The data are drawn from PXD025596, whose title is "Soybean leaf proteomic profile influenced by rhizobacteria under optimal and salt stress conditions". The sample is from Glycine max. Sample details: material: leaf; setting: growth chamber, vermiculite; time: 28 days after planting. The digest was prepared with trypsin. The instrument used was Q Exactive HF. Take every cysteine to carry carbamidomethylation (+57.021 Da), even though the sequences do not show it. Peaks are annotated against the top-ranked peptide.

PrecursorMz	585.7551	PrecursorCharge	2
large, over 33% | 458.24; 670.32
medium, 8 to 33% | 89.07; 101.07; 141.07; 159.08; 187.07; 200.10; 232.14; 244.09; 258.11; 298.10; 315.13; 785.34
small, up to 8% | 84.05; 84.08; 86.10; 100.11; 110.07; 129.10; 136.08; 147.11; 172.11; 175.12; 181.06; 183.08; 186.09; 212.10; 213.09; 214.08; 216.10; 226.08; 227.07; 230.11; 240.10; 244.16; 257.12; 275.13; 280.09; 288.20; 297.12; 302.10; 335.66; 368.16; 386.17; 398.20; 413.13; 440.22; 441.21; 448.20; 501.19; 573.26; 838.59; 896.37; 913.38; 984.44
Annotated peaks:
- 175.12: y1 +R
- 232.14: y2 +G
- 458.24: y4 +PE
- 573.26: y5 +D
- 670.32: y6 +P
- 335.66: y6²⁺
- 785.34: y7 +D
- 984.44: y9 +AQ
- 187.07: b2 +AD
- 258.11: b3 +A
- 386.17: b4 +Q
- 501.19: b5 +D
- 440.22: y4-H2O
- 441.21: y4-NH3
- 896.37: y8-NH3
- 448.20: y8-H2O²⁺
- 240.10: b3-H2O
- 368.16: b4-H2O
- 159.08: a2
- 230.11: a3
- 172.11: internal AQ-CO
- 200.10: internal AQ
- 213.09: internal DP
- 216.10: internal QD-CO
- 244.09: internal QD
- 315.13: internal DAQ
- 84.05: E-H2O immonium
- 101.07: Q immonium
Assignment: ADAQDPDPEGR, 0.99
Mods: none
Elemental formula: C46H71N15O21
Calculated mass: 1169.4949 Da
Mass error: +0.6 ppm
Explained intensity: 78%
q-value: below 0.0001
Source protein: Plant heme peroxidase family profile domain-containing protein (LOC100799504, I1JGV6)
Protein positions: 231-241
Measured neutral mass: 1169.496 Da
Residues whose order the peaks leave open: A1-D2, P8-E9